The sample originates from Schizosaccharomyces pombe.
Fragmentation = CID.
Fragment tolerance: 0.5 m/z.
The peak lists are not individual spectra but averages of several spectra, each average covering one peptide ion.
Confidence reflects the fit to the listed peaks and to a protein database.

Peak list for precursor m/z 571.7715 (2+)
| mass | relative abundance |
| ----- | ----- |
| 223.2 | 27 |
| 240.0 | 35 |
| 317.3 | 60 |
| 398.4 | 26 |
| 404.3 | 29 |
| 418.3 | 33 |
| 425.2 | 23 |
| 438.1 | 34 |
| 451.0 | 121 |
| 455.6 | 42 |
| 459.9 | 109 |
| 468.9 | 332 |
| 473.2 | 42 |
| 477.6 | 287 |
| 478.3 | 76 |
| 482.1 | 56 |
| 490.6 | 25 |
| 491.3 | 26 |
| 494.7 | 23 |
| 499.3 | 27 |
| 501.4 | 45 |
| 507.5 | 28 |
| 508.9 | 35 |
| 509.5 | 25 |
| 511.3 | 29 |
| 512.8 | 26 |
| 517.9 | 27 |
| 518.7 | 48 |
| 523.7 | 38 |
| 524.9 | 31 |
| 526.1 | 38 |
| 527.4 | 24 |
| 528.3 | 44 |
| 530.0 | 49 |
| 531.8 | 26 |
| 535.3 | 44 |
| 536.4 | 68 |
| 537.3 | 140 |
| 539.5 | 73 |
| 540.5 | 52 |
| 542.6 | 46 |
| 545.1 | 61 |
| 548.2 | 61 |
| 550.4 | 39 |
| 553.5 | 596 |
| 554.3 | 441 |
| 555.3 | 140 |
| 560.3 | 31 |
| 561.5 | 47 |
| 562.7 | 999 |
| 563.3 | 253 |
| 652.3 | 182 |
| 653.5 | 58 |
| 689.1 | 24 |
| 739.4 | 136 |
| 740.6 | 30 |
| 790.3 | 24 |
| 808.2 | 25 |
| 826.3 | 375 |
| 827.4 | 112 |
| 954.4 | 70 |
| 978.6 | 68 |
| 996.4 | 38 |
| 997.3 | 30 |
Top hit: STQSSSM[+15.9949]TGLK (confidence 99%)
Chemical formula: C44H79N13O20S; Calculated mass: 1141.5285 Da; Cleavages seen: 5 of 10; Protein's organism: Schizosaccharomyces pombe
Peak labels: 404.3 is b4+, 418.3 is y4+, 468.9 is y9-H2O++, 473.2 is b5-H2O+, 477.6 is y9++, 491.3 is b5+, 560.3 is b6-H2O+, 562.7 is p-H2O++, 652.3 is y6+, 739.4 is y7+, 740.6 is y7+ 13C, 826.3 is y8+ or b8+, 954.4 is y9+, 996.4 is b10+, 997.3 is b10+ 13C